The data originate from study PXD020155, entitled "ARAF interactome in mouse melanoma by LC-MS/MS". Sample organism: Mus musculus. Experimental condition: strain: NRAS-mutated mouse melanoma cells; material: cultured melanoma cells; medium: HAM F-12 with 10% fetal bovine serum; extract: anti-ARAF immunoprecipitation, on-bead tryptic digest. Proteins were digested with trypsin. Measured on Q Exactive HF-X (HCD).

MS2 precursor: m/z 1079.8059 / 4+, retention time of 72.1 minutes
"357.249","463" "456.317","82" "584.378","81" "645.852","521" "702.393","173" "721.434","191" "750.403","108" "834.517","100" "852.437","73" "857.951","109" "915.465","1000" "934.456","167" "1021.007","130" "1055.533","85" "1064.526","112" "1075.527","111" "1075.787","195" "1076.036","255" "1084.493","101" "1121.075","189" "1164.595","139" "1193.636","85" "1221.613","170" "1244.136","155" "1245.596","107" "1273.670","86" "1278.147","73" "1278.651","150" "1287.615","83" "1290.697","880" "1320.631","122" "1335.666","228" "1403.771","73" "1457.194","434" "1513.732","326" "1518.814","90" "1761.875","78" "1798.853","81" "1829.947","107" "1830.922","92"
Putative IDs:
- IAAGDRLRGQYQGLSQDPNSLSNLDQDLPNNMIHQVPIK | confident
Share of listed intensity explained: 93%
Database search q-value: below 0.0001
From protein: UDP-glucose:glycoprotein glucosyltransferase 1 (Uggt1, Q6P5E4)
Protein positions: 1428-1466
Protein's organism: Mus musculus
Observed mass: 4315.194 Da
Annotated peaks:
ion	m/z
y3	357.249
y4	456.317
y5	584.378
y11^2	645.852
y12^2	702.393
y6	721.434
b14^2	750.403
y7	834.517
b24^3	852.437
b16^2	857.951
b17^2	915.465
b19^2	1021.007
b20-18^2	1055.533
b20^2	1064.526
precursor-17^4	1075.527
precursor-17^4 isotope	1075.787
precursor-17^4 2nd isotope	1076.036
b21^2	1121.075
b22^2	1164.595
y10	1193.636
b23^2	1221.613
y22^2	1244.136
y11-17	1273.670
b24^2	1278.147
b24^2 isotope	1278.651
b35^3	1287.615
y11	1290.697
b36^3	1320.631
b25^2	1335.666
y12	1403.771
b27^2	1457.194
b28^2	1513.732
y13	1518.814
y15	1761.875
b17	1829.947